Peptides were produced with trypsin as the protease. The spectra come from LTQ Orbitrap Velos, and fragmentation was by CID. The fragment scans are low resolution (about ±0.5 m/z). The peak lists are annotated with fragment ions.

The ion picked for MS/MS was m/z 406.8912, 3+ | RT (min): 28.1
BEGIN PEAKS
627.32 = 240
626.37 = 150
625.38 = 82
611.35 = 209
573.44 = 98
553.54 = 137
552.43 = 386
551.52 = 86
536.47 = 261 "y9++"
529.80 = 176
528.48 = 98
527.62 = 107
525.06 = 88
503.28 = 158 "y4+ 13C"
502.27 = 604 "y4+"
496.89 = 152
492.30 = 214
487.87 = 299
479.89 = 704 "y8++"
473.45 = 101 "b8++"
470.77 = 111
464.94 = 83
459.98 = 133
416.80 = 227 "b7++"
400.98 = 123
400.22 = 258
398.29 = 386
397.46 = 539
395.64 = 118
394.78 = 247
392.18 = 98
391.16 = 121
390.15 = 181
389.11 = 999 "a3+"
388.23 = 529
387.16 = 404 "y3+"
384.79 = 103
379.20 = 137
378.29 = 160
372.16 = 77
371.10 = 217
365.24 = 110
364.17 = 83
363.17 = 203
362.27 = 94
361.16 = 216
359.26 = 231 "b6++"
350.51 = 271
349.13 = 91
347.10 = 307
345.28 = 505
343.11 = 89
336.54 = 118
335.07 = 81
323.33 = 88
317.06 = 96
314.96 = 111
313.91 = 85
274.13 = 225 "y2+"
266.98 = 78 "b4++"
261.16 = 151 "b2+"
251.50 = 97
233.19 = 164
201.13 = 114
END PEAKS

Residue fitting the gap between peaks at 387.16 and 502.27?
Delta = 115.11; match: aspartate (D) (residue mass 115.03).

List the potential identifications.
FIRDNADLVR, secure, 99%

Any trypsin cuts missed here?
The count is 1, after R3.

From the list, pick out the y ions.
y2, y3, y4, y8 and y9.